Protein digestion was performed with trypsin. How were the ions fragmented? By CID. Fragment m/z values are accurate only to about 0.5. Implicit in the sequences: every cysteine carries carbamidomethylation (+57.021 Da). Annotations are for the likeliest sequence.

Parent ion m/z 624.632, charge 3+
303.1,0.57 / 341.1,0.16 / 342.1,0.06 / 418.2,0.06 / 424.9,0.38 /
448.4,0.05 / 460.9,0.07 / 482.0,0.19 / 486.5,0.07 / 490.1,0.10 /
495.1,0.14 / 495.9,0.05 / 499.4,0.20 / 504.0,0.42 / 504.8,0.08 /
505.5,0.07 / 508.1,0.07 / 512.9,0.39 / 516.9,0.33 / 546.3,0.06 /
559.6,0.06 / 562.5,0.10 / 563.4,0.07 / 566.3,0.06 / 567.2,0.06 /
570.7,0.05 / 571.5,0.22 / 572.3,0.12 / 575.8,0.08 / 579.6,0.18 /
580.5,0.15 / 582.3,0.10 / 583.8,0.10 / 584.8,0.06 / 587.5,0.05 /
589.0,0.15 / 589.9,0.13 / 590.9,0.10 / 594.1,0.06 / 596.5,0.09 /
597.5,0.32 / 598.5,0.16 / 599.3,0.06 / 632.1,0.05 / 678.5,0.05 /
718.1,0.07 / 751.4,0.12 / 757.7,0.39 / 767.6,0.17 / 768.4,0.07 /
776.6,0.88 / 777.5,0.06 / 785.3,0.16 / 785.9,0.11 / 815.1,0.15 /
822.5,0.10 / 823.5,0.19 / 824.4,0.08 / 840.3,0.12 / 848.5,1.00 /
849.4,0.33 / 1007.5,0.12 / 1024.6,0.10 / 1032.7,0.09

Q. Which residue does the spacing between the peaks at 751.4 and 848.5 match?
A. Difference 97.1, in line with proline (P) (residue mass 97.1).

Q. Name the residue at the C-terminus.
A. Arginine, R.

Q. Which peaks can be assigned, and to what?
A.
mz,ion
848.5,y7
776.6,b14-H2O^2+
303.1,y2
504.0,b9-H2O^2+
512.9,b9^2+
757.7,y13^2+
424.9,y7^2+
516.9,y9^2+
341.1,b3-H2O
785.3,b14^2+
815.1,y14^2+
840.3,b7
751.4,y6
1024.6,b9
1032.7,y9
567.2,b5-NH3
418.2,y3
566.3,b5-H2O
678.5,b12^2+

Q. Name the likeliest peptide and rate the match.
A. QDDPKQQPSPFSVDQR (firm)